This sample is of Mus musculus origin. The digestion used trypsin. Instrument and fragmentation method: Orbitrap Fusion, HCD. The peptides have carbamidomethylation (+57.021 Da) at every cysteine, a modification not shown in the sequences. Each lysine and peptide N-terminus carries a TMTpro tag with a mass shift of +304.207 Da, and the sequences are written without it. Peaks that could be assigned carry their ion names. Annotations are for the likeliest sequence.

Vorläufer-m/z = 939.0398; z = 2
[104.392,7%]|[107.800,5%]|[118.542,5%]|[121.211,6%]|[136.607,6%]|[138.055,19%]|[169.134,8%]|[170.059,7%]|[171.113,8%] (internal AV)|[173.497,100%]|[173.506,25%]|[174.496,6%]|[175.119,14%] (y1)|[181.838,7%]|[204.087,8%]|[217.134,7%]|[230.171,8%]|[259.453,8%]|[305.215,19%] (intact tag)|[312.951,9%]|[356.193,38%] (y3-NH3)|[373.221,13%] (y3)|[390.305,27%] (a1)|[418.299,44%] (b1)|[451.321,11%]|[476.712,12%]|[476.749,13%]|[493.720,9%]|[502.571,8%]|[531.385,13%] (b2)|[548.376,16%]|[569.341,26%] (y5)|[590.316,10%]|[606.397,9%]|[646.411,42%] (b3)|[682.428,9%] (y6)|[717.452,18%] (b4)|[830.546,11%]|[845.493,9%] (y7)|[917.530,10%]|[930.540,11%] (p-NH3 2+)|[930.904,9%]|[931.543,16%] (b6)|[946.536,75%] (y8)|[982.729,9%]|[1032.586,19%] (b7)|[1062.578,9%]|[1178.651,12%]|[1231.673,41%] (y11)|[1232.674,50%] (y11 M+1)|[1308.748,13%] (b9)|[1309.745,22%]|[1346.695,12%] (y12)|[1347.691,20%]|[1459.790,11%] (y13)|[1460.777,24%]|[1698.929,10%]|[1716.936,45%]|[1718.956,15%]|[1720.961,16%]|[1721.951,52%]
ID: LLDAVDTYIPVPTR
Chance of being right: 99%
Not ruled out: none found
Modified residues: only the fixed ones; Formula: C80[13C]7H142N18[15N]2O25; Calculated monoisotopic mass: 1876.0631 Da; Mass error: +1.1 ppm; Explained intensity: 47%; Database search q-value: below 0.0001; Species: Mus musculus; Residues whose order the peaks leave open: V5-D6, P10-V11, P12-T13